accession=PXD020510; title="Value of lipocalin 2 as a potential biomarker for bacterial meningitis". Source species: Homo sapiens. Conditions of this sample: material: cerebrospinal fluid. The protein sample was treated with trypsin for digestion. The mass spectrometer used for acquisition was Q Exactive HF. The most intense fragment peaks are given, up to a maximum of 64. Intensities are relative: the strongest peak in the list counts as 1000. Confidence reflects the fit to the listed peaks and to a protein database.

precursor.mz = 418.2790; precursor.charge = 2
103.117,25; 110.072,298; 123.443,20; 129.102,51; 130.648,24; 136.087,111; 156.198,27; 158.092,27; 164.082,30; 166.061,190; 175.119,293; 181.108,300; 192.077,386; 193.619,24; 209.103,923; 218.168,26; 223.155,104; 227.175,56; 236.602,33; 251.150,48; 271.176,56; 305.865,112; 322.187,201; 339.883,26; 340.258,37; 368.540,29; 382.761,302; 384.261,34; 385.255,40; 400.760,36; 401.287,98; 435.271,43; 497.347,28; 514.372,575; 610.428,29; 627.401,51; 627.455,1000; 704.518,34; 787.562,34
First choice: AHLLILR
Probability correct: 99%
Calculated monoisotopic mass: 834.5440 Da | Precursor error: -0.6 ppm | Intensity explained: 77% | Cleavages seen: 5 of 6 | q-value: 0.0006 | Neutral mass: 834.543 Da | Peptide ends: one end was not made by the enzyme
Peak labels: {"175.119": "y1", "401.287": "y3", "514.372": "y4", "627.455": "y5", "382.761": "y6^2+", "209.103": "b2", "322.187": "b3", "435.271": "b4", "158.092": "y1-NH3", "271.176": "y2-NH3", "384.261": "y3-NH3", "497.347": "y4-NH3", "610.428": "y5-NH3", "181.108": "a2", "223.155": "int. HL-CO", "227.175": "int. LL", "251.150": "int. HL", "340.258": "int. LLI", "110.072": "Imm-H"}